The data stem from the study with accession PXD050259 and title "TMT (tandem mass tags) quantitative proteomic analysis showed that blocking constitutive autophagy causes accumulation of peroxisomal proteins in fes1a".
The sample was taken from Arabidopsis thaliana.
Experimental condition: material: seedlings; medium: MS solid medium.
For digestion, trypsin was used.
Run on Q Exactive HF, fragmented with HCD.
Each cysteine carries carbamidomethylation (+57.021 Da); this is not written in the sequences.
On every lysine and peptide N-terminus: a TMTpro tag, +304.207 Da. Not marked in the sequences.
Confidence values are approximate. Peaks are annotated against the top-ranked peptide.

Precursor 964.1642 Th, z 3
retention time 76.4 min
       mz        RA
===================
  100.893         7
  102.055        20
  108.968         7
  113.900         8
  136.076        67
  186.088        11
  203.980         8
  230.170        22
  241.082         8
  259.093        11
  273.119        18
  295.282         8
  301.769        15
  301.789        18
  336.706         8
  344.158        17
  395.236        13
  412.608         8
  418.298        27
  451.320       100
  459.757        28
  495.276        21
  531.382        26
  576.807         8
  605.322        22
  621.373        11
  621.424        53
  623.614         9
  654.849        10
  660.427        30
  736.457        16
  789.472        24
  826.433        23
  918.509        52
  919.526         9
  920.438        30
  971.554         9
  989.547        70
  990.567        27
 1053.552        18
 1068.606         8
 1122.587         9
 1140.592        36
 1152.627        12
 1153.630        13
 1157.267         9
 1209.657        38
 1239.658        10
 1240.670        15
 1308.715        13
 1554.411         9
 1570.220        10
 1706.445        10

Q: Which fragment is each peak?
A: 451.320 = y1, 621.424 = y3, 736.457 = y4, 1053.552 = y7, 1140.592 = y8, 1239.658 = y9, 418.298 = b1, 531.382 = b2, 660.427 = b3, 789.472 = b4, 918.509 = b5, 989.547 = b6, 1152.627 = b7, 1308.715 = b9, 971.554 = b6-H2O, 186.088 = internal NA, 241.082 = internal EE-H2O, 259.093 = internal EE, 273.119 = internal ASN, 344.158 = internal ASNA, 102.055 = immonium E, 136.076 = immonium Y, 1153.630 = b7 M+1

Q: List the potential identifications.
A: LIEEEAYGVASNAVSSDDDGIK
Confidence: secure, 99%